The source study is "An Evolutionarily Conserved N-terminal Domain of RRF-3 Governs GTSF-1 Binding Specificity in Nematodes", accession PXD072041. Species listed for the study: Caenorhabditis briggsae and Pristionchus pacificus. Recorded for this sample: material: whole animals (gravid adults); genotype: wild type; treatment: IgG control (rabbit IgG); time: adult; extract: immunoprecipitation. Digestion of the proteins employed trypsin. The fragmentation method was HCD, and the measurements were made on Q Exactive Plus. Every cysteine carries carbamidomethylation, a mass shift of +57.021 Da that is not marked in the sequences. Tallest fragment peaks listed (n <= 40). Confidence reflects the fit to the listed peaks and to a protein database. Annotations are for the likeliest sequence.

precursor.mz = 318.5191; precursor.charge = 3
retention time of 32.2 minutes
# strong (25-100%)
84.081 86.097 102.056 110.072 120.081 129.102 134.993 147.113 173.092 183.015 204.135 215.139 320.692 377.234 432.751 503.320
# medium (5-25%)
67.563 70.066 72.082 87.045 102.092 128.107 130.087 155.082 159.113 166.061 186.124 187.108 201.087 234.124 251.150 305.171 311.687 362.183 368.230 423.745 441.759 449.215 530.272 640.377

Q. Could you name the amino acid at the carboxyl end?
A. Residue: lysine (K).

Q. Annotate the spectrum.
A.
147.113: y1+ +K
204.135: y2+ +G
159.113: y3++ +I
503.320: y5+ +SV
640.377: y6+ +H
320.692: y6++
377.234: y7++ +I
441.759: y8++ +E
201.087: b2+ +AE
129.102: y1-H2O+
130.087: y1-NH3+
186.124: y2-H2O+
187.108: y2-NH3+
311.687: y6-H2O++
368.230: y7-H2O++
432.751: y8-H2O++
173.092: a2+
251.150: IH internal
72.082: immonium V
84.081: immonium K-NH3
86.097: immonium L/I
102.056: immonium E
110.072: immonium H

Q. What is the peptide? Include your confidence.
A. AEIHSVIGK
Assignment confidence: high